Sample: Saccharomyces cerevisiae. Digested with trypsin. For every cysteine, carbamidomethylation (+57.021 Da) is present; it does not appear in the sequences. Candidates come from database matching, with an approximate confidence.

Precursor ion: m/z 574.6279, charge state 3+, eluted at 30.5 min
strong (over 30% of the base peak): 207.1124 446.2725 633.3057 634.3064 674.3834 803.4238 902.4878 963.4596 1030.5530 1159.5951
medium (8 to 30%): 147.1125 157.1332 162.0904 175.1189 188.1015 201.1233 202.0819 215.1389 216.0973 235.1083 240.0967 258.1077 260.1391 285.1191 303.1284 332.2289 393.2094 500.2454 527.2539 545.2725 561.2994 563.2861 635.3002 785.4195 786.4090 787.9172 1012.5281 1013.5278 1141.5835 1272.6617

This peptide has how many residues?
The peptide is 15 residues long.

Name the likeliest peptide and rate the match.
FSNTLEQVELDNGKK (confidence 0.99)

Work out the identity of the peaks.
147.1125  y1
332.2289  y3
446.2725  y4
561.2994  y5
674.3834  y6
803.4238  y7
902.4878  y8
1030.5530  y9
1159.5951  y10
235.1083  b2
563.2861  b5
785.4195  y7-H2O
786.4090  y7-NH3
393.2094  y7-H2O^2
1013.5278  y9-NH3
1141.5835  y10-H2O
545.2725  b5-H2O
207.1124  a2
188.1015  int(NT-CO)
202.0819  int(SN)
215.1389  int(TL)
216.0973  int(NT)
240.0967  int(EQ-H2O)
258.1077  int(EQ)
285.1191  int(SNT-H2O)
303.1284  int(SNT)